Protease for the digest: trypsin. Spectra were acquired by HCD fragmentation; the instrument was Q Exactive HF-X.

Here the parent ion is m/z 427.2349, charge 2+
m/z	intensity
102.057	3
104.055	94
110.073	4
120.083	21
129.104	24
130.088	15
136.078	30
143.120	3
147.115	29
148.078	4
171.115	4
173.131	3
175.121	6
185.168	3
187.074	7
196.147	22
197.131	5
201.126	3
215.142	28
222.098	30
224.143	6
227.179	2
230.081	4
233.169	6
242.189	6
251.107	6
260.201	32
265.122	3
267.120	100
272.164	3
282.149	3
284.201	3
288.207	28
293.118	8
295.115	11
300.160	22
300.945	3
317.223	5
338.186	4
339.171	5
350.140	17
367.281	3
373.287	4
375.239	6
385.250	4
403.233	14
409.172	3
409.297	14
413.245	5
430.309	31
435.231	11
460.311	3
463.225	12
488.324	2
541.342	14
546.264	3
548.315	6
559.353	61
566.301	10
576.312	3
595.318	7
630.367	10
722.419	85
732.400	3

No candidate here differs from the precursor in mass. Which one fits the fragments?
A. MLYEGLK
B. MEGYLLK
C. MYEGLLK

Best fit: C
Ion types: b and y; matched: 4 for A, 4 for B and 7 for C.

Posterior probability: 0.99
Matched peaks: [(102.057, "E immonium"), (104.055, "M immonium"), (129.104, "y1-H2O"), (130.088, "y1-NH3"), (136.078, "Y immonium"), (143.120, "internal GL-CO"), (147.115, "y1"), (171.115, "internal GL"), (187.074, "internal EG"), (227.179, "internal LL"), (242.189, "y2-H2O"), (260.201, "y2"), (265.122, "internal YE-CO"), (267.120, "a2"), (282.149, "internal EGL-H2O"), (284.201, "internal GLL"), (293.118, "internal YE"), (295.115, "b2"), (300.160, "internal EGL"), (350.140, "internal YEG"), (373.287, "y3"), (413.245, "internal EGLL"), (430.309, "y4"), (463.225, "internal YEGL"), (541.342, "y5-H2O"), (559.353, "y5"), (722.419, "y6")]